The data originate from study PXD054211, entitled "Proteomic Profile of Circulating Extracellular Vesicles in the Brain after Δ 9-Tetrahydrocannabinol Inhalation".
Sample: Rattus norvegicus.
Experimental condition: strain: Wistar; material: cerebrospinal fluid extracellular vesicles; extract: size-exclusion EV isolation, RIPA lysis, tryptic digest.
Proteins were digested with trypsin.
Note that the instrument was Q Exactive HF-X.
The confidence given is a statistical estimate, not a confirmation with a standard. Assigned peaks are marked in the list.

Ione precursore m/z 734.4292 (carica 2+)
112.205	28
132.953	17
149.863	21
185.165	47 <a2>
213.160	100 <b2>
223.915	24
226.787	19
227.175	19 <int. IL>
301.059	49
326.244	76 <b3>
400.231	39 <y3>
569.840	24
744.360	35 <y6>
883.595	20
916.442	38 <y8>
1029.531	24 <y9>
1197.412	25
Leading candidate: VILLLTASQEPQR - high, 99%
PTMs: none; Formula: C65H114N18O20; Precursor error: -1.2 ppm; Share of listed intensity explained: 63%; Backbone bonds with an ion: 6 of 12; Order taken from the database: V1-I2, T6-A7, S8-E10, P11-R13